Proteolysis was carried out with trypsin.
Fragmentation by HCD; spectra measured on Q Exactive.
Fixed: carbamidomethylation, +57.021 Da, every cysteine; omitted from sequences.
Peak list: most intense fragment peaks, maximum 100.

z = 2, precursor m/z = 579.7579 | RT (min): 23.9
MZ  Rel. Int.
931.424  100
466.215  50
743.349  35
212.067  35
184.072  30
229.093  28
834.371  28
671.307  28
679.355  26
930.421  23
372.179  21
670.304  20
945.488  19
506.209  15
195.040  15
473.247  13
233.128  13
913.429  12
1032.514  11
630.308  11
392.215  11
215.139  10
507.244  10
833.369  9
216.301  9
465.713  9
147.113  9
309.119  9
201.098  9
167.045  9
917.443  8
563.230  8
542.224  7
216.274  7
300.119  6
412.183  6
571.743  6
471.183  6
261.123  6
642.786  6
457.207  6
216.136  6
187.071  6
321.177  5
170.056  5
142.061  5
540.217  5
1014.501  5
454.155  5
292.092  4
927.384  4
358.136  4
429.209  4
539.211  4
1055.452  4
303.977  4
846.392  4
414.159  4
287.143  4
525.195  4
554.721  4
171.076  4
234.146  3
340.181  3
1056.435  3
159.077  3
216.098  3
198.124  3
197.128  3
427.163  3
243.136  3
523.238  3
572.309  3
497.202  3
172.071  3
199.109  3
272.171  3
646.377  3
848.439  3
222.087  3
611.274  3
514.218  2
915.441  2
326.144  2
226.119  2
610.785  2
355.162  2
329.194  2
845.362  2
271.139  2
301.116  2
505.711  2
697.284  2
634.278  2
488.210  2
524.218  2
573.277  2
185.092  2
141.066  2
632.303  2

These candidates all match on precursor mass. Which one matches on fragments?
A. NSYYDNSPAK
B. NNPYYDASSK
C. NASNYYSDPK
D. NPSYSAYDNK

Option: B; peptide: NNPYYDASSK. Match counts for b and y ions: 1 for A, 11 for B, 1 for C and 1 for D.

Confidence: almost certain
Labelled peaks: y1 (147.113), y2 (234.146), y3 (321.177), y4 (392.215), y5 (507.244), y6 (670.304), y7 (833.369), y8 (930.421), y8²⁺ (465.713), b2 (229.093), b3 (326.144), y2-H2O (216.136), y8-NH3²⁺ (457.207), y9-NH3²⁺ (514.218), b2-NH3 (212.067), b3-NH3 (309.119), a2 (201.098), internal PYYD (539.211), internal PYYDAS (697.284)